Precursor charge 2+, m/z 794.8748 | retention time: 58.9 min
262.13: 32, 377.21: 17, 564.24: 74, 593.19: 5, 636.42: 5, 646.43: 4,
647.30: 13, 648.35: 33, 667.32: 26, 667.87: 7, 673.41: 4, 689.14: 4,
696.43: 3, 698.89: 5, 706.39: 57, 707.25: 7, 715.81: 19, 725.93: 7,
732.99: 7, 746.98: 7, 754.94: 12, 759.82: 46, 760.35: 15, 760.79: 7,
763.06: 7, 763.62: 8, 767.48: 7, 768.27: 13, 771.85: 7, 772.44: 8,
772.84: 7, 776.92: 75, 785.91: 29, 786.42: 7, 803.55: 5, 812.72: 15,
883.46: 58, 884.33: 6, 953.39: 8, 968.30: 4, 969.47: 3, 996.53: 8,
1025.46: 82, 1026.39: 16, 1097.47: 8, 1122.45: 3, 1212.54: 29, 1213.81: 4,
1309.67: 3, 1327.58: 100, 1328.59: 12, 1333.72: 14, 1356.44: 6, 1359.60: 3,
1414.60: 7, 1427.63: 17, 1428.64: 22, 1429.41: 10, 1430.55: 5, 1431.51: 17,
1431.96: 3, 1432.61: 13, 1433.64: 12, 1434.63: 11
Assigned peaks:
y2+ +SR 262.13
y3+ +D 377.21
y5+ +TD 593.19
y6+ +L 706.39
y9+ +GFD 1025.46
b3+ +(tmtpro)-GSN(deam) 564.24
b5+ +GF 768.27
b6+ +D 883.46
b7+ +L 996.53
b8+ +T 1097.47
b9+ +D 1212.54
b10+ +D 1327.58
b11+ +S 1414.60
y10-H2O+ 1122.45
b10-H2O+ 1309.67
parent-H2O++ 785.91
y6+ iso1 707.25
b6+ iso1 884.33
y9+ iso1 1026.39
b10+ iso1 1328.59
Rank 1: (tmtpro)-GSN(deam)GFDLTDDSR (98%)
Formula: C59[13C]7H102N16[15N]2O27; Mass error: +0.8 ppm; Intensity explained: 52%; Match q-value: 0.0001; Protein match: Neutral metalloproteinase (KY5_5585c, A0A291QGM5); Protein's organism: Streptomyces formicae; Residues the ladder does not order: G1-N3, G4-F5

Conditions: Source organism: Streptomyces formicae. Sample details: material: whole-cell biomass; medium: SFM agar; time: 5 days growth. Proteins were proteolysed with trypsin. The mass spectrometer used was Orbitrap Eclipse, with CID as the fragmentation method. MS2 resolution: low (0.5 m/z tolerance).